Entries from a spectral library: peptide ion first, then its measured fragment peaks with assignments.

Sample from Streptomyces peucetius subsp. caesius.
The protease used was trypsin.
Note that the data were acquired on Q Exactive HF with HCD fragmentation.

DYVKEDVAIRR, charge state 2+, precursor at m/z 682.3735
mass=104.807; int=71
mass=110.071; int=118
mass=112.088; int=77; id=Imm-R-NH3
mass=112.864; int=56
mass=129.103; int=831
mass=130.086; int=56
mass=136.077; int=106; id=Imm-Y
mass=137.668; int=66
mass=138.055; int=86
mass=141.102; int=66
mass=157.109; int=77; id=y(1)-H2O
mass=158.093; int=85; id=y(1)-NH3
mass=173.130; int=105
mass=175.119; int=999; id=y(1)
mass=187.363; int=65
mass=216.660; int=57
mass=219.113; int=75
mass=220.084; int=55
mass=224.344; int=309
mass=228.171; int=145; id=VK internal
mass=235.144; int=93
mass=251.102; int=633; id=a(2)
mass=264.780; int=66
mass=279.098; int=640; id=b(2)
mass=301.498; int=128
mass=373.175; int=104; id=KED internal
mass=378.166; int=100; id=b(3)
mass=395.203; int=96
mass=440.300; int=88; id=VAIR internal
mass=458.308; int=134
mass=464.253; int=95
mass=485.277; int=124; id=y(8)-NH3++
mass=493.791; int=312; id=y(8)++
mass=515.344; int=111; id=y(4)
mass=534.820; int=81; id=y(9)-NH3++
mass=543.328; int=204; id=y(9)++
mass=573.338; int=84
mass=603.305; int=81
mass=614.410; int=447; id=y(5)
mass=616.337; int=82; id=y(10)-NH3++
mass=624.856; int=939; id=y(10)++
mass=635.308; int=189; id=b(5)
mass=665.340; int=82
mass=673.859; int=519; id=parent-NH3++
mass=712.417; int=126; id=y(6)-NH3
mass=729.450; int=166; id=y(6)
mass=750.332; int=169; id=b(6)
mass=812.909; int=99
mass=830.471; int=80
mass=832.417; int=80
mass=841.459; int=230; id=y(7)-NH3
mass=858.480; int=134; id=y(7)
mass=942.563; int=69
mass=969.552; int=157; id=y(8)-NH3
mass=970.465; int=61
mass=980.535; int=93
mass=986.585; int=105; id=y(8)
mass=1189.626; int=179; id=b(10)
mass=1207.642; int=165
Estimated confidence: 99%

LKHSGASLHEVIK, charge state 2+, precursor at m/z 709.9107
mass=110.072; int=828; id=Imm-H
mass=110.832; int=58
mass=117.905; int=65
mass=129.103; int=999; id=y(1)-H2O
mass=130.087; int=107; id=y(1)-NH3
mass=147.113; int=188; id=y(1)
mass=193.572; int=66
mass=224.179; int=72; id=b(2)-H2O
mass=225.098; int=291; id=HS internal
mass=231.124; int=489
mass=242.186; int=300; id=b(2)
mass=260.197; int=240; id=y(2)
mass=267.110; int=90; id=HE internal
mass=294.156; int=126
mass=301.522; int=208
mass=322.188; int=154
mass=345.670; int=78
mass=359.266; int=157; id=y(3)
mass=361.236; int=146; id=b(3)-H2O
mass=363.177; int=67
mass=381.189; int=100
mass=410.192; int=277
mass=445.729; int=90
mass=459.725; int=327
mass=466.255; int=73; id=b(9)++
mass=488.305; int=89; id=y(4)
mass=507.255; int=78
mass=516.774; int=93
mass=530.781; int=284; id=b(10)++
mass=553.272; int=108
mass=566.314; int=167
mass=571.309; int=165; id=b(11)-H2O++
mass=580.315; int=709; id=b(11)++
mass=589.322; int=746; id=y(11)++
mass=590.312; int=81
mass=626.378; int=72
mass=629.359; int=97
mass=678.358; int=158
mass=682.319; int=87
mass=700.387; int=90
mass=701.366; int=84
mass=753.390; int=87
mass=771.401; int=118
mass=781.383; int=133
mass=825.488; int=110; id=y(7)
mass=883.026; int=68
mass=894.476; int=100
mass=901.439; int=122
mass=918.445; int=153
mass=947.484; int=75
mass=953.540; int=237; id=y(9)
mass=1022.556; int=78; id=y(10)-H2O
mass=1040.576; int=647; id=y(10)
mass=1062.557; int=177
mass=1126.565; int=109
mass=1159.627; int=155; id=b(11)
mass=1177.628; int=213; id=y(11)
Estimated confidence: 99%

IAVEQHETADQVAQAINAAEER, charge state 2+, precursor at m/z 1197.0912
mass=175.119; int=412; id=y(1)
mass=185.129; int=288; id=b(2)
mass=225.161; int=76
mass=229.118; int=102; id=VE internal
mass=239.175; int=115
mass=249.098; int=126; id=HE-H2O internal
mass=258.109; int=99; id=EQ internal
mass=267.108; int=165; id=HE internal
mass=284.196; int=170; id=b(3)
mass=304.161; int=466; id=y(2)
mass=357.177; int=89; id=VEQ internal
mass=395.167; int=141; id=EQH internal
mass=413.243; int=105; id=b(4)
mass=430.265; int=83
mass=433.205; int=176; id=y(3)
mass=504.241; int=271; id=y(4)
mass=524.207; int=83; id=EQHE internal
mass=541.298; int=119; id=b(5)
mass=554.220; int=100
mass=565.274; int=83
mass=575.281; int=259; id=y(5)
mass=634.369; int=84
mass=650.360; int=234; id=a(6)
mass=672.298; int=97; id=y(6)-NH3
mass=678.360; int=475; id=b(6)
mass=689.323; int=689; id=y(6)
mass=694.318; int=76
mass=779.398; int=128
mass=790.382; int=76; id=b(7)-NH3
mass=802.401; int=401; id=y(7)
mass=807.400; int=617; id=b(7)
mass=873.444; int=614; id=y(8)
mass=908.440; int=222; id=b(8)
mass=917.930; int=74; id=y(17)-H2O++
mass=926.943; int=244; id=y(17)++
mass=961.475; int=106; id=b(9)-H2O
mass=979.489; int=193; id=b(9)
mass=980.478; int=98
mass=982.463; int=83; id=y(18)-NH3++
mass=1001.497; int=446; id=y(9)
mass=1055.500; int=110; id=y(19)++
mass=1072.538; int=896; id=y(10)
mass=1094.512; int=431; id=b(10)
mass=1171.610; int=312; id=y(11)
mass=1179.577; int=113
mass=1188.092; int=305; id=parent-H2O++
mass=1222.577; int=285; id=b(11)
mass=1282.643; int=222; id=y(12)-NH3
mass=1299.665; int=701; id=y(12)
mass=1321.639; int=267; id=b(12)
mass=1392.667; int=118; id=b(13)
mass=1414.686; int=506; id=y(13)
mass=1485.728; int=471; id=y(14)
mass=1520.742; int=163; id=b(14)
mass=1521.723; int=90
mass=1569.755; int=104; id=y(15)-NH3
mass=1586.779; int=999; id=y(15)
mass=1591.771; int=135; id=b(15)
mass=1697.807; int=167; id=y(16)-H2O
mass=1704.839; int=104; id=b(16)
mass=1705.847; int=125; id=b(16) isotope
mass=1715.823; int=690; id=y(16)
mass=1852.893; int=446; id=y(17)
mass=1963.906; int=74; id=y(18)-NH3
Estimated confidence: 99%